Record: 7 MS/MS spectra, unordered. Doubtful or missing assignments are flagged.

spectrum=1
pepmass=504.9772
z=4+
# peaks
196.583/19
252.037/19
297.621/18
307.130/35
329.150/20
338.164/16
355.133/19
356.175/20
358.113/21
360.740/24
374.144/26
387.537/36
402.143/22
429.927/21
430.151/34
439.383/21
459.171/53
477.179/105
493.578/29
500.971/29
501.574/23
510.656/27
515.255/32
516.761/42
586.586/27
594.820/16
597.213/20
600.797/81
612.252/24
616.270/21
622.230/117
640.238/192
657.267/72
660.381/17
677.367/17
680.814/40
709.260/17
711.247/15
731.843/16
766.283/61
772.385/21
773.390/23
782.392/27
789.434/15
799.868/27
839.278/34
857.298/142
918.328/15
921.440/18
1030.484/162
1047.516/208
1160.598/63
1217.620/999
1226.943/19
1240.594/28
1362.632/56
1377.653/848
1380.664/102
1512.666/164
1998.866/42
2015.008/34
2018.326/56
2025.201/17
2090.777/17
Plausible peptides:
1. TGTC[Carbamidomethyl]GYC[Carbamidomethyl]GLQFK[hydroxyisobutyryl]QHHH, probability 35%
Identified fragments:
387.537  y_8+++
402.143  b_4-H2O+
459.171  b_5-H2O+
477.179  b_5+
586.586  y_13+++
600.797  y_9-NH3++
622.230  b_6-H2O+
640.238  b_6+
680.814  y_10-NH3++
772.385  y_5+
839.278  b_8-H2O+
857.298  b_8+
1030.484  y_7-NH3+
1047.516  y_7+
1160.598  y_8+
1217.620  y_9+
1377.653  y_10+

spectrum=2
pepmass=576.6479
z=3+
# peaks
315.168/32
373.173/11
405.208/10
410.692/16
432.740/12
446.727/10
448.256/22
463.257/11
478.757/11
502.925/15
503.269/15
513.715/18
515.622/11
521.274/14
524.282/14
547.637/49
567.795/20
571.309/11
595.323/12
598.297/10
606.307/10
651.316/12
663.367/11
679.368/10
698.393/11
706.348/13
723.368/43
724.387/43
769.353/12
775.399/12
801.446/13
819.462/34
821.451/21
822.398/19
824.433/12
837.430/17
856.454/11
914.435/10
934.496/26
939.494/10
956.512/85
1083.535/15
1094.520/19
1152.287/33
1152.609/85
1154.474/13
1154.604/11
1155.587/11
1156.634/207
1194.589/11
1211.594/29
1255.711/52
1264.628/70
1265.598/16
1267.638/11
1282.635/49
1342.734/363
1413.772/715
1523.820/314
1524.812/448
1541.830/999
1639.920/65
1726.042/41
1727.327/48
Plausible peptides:
1. SVQASVK[Lactyl]HPYEVAIK, probability 75%
Identified fragments:
315.168  b_3+
446.727  b_8-NH3++
478.757  y_8++
524.282  int SVK[Lactyl]H
547.637  y_14+++
598.297  int K[Lactyl]HPY
663.367  y_11-NH3++
698.393  y_12-H2O++
801.446  y_7-H2O+
819.462  y_7+
939.494  y_8-NH3+
956.512  y_8+
1156.634  y_9+
1255.711  y_10+
1342.734  y_11+
1413.772  y_12+
1523.820  y_13-H2O+
1524.812  y_13-NH3+
1541.830  y_13+

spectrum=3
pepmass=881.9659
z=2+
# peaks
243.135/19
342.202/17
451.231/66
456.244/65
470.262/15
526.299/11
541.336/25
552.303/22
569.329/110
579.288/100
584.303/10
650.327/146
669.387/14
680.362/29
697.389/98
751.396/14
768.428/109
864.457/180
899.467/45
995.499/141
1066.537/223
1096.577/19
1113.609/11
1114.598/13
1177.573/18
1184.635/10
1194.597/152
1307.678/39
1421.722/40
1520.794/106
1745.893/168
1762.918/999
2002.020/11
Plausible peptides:
1. LEVNLQAMK[hydroxyisobutyryl]AQFER, probability 90%
Precursor mass error: +5.0 ppm | Explained intensity: 92% | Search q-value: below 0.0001 | Residues the ladder does not order: L1-E2, F12-R14
Identified fragments:
243.135  b_2+
342.202  b_3+
451.231  y_3+
456.244  b_4+
541.336  a_5+
552.303  b_5-NH3+
569.329  b_5+
579.288  y_4+
584.303  b_10-NH3++
650.327  y_5+
680.362  b_6-NH3+
697.389  b_6+
751.396  b_7-NH3+
768.428  b_7+
864.457  y_6+
899.467  b_8+
995.499  y_7+
1066.537  y_8+
1096.577  b_9-NH3+
1113.609  b_9+
1177.573  y_9-NH3+
1184.635  b_10+
1194.597  y_9+
1307.678  y_10+
1421.722  y_11+
1520.794  y_12+
1762.918  parent+

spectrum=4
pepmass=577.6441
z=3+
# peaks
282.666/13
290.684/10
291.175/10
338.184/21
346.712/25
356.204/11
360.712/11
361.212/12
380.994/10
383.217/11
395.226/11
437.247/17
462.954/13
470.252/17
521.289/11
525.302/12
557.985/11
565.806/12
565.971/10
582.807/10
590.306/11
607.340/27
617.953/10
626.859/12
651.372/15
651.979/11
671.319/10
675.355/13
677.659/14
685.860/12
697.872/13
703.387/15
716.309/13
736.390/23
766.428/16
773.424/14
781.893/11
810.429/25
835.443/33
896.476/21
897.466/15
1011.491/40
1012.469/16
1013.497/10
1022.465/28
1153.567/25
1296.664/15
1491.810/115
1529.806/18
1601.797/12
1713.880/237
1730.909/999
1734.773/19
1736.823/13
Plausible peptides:
1. HKPMLIDMNK[hydroxyisobutyryl]VYR, probability 40%
Identified fragments:
338.184  y_2+
360.712  b_6++
383.217  y_5++
437.247  y_3+
590.306  b_5-NH3+
607.340  b_5+
651.372  y_4+
703.387  b_6-NH3+
835.443  b_7+
896.476  y_6+
1011.491  y_7+
1730.909  parent+

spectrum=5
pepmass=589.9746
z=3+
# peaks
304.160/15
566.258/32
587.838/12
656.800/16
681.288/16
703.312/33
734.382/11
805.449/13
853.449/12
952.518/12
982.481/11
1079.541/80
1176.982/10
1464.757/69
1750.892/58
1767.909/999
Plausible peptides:
1. K[hydroxyisobutyryl]LKDYAFIHFDER, probability 35%
Identified fragments:
304.160  y_2+
566.258  y_4+
656.800  y_10++
703.312  y_5+
805.449  b_6+
952.518  b_7+
1464.757  b_11+
1767.909  parent+

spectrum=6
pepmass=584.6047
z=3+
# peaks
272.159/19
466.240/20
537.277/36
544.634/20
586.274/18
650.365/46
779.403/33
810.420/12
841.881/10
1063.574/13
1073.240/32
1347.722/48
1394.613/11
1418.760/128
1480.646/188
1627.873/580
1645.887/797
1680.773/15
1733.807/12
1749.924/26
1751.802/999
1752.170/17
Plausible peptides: unknown

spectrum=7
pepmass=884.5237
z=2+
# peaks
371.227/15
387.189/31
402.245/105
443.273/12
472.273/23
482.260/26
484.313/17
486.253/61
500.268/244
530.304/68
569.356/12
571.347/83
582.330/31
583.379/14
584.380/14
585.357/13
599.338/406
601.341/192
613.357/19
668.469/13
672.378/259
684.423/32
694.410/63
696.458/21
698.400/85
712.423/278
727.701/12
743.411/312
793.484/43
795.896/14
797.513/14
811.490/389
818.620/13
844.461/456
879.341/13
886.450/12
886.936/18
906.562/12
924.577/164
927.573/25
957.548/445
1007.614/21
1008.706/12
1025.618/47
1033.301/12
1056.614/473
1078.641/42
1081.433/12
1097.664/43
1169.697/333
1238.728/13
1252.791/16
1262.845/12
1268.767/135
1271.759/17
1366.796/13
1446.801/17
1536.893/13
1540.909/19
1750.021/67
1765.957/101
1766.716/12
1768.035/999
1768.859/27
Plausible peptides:
1. LDGK[hydroxyisobutyryl]VIVLTAAAQGIGR, probability 90%
Precursor mass error: +4.2 ppm | Explained intensity: 89% | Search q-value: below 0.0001 | Residues the ladder does not order: L1-K4, G14-I15, G16-R17
Identified fragments:
371.227  int GK[hydroxyisobutyryl]V
387.189  int DGK[hydroxyisobutyryl]
402.245  y_4+
472.273  a_4+
482.260  b_4-H2O+
484.313  int GK[hydroxyisobutyryl]VI
486.253  int DGK[hydroxyisobutyryl]V
500.268  b_4+
530.304  y_5+
571.347  a_5+
585.357  y_12++
599.338  b_5+
601.341  y_6+
672.378  y_7+
684.423  a_6+
694.410  b_6-H2O+
712.423  b_6+
743.411  y_8+
793.484  b_7-H2O+
811.490  b_7+
844.461  y_9+
906.562  b_8-H2O+
924.577  b_8+
957.548  y_10+
1007.614  b_9-H2O+
1025.618  b_9+
1056.614  y_11+
1078.641  b_10-H2O+
1169.697  y_12+
1238.728  b_12+
1268.767  y_13+
1366.796  b_13+
1536.893  b_15+
1768.035  parent+

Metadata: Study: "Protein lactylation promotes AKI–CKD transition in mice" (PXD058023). The sample was taken from Mus musculus. Digested with trypsin. Acquired on timsTOF Pro. Fragment m/z values are singly charged equivalents where a charge could be assigned, and as recorded otherwise.